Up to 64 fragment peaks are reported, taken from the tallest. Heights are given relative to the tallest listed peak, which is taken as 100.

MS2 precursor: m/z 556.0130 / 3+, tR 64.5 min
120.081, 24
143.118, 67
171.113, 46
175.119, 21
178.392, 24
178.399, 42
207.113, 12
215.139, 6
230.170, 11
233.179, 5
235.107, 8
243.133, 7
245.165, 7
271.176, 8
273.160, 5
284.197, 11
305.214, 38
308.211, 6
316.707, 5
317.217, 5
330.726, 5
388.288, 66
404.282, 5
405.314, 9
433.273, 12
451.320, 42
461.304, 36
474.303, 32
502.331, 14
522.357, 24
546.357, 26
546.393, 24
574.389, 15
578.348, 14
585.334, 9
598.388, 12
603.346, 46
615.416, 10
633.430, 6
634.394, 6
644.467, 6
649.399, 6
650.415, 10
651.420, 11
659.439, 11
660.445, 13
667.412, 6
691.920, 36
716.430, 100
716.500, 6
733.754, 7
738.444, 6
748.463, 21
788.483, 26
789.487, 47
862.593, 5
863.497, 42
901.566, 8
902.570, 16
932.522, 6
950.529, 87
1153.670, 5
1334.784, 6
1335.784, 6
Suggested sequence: AVLK[TMTpro]SFLESVIR
ID confidence: secure
Mods: a TMTpro tag on K4 | Chemical formula: C71[13C]7H133N17[15N]2O20 | Calculated mass: 1665.0150 Da | Protein: Histone H4 (HHF1, P02309) | Position in protein: 57-68 | Taxon: Saccharomyces cerevisiae | Neutral mass: 1665.017 Da | Residues the ladder does not order: A1-V2, S9-I11
Peak annotations:
175.12  y(1)
474.30  y(4)
603.35  y(5)
716.43  y(6)
863.50  y(7)
950.53  y(8)
691.92  y(9)²⁺
748.46  y(10)²⁺
171.11  b(2)
284.20  b(3)
716.50  b(4)
271.18  y(2)-NH3
585.33  y(5)-H2O
932.52  y(8)-H2O
789.49  y(11)-NH3²⁺
143.12  a(2)
207.11  int SF-CO
215.14  int LE-CO
235.11  int SF
243.13  int LE
546.39  int LK[TMTpro]
615.42  int LK[TMTpro]S-H2O
633.43  int LK[TMTpro]S
649.40  int K[TMTpro]SF-H2O
667.41  int K[TMTpro]SF
120.08  imm. F
305.21  whole tag

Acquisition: Origin (species): Saccharomyces cerevisiae. Protease for the digest: trypsin. The technique used to fragment the peptides was HCD.